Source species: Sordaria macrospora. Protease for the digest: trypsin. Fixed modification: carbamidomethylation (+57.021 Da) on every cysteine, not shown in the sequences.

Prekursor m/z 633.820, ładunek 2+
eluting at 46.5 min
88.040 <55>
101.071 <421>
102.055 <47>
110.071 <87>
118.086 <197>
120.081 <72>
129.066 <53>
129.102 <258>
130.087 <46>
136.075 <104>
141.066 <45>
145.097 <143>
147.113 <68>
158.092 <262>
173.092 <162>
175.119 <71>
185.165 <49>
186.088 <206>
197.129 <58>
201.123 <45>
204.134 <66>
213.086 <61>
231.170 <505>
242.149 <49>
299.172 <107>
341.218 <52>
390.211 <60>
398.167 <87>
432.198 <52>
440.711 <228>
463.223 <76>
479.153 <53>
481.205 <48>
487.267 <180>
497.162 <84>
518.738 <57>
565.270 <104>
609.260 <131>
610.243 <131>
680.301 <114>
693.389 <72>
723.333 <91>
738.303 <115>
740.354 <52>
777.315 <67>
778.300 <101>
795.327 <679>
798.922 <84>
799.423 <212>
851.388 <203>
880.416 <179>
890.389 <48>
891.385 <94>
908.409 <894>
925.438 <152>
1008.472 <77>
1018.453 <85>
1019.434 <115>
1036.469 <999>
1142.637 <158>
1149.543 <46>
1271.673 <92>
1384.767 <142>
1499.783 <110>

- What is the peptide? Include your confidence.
  NAIEHDDIQIV
Reliability: 99%
Lower-ranked matches: -

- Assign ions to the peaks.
  D immonium 88.040 | Q immonium 101.071 | E immonium 102.055 | H immonium 110.071 | y1 118.086 | a2 158.092 | b2 186.088 | y2 231.170 | internal IQ 242.149 | b3 299.172 | y3-H2O 341.218 | b7²⁺ 398.167 | internal HDDI 481.205 | internal EHDD 497.162 | b9²⁺ 518.738 | b5 565.270 | b6 680.301 | b7-H2O 777.315 | b7-NH3 778.300 | b7 795.327 | a8 880.416 | b8-NH3 891.385 | b8 908.409 | a9 1008.472 | b9-H2O 1018.453 | b9-NH3 1019.434 | b9 1036.469 | b10 1149.543

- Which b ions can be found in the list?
  b2, b3, b5, b6, b7, b8, b9 and b10.

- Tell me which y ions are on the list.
  y1 and y2.

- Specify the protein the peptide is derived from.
  Glyceraldehyde-3-phosphate dehydrogenase (GPD, Q8WZN0), residues 20 to 30.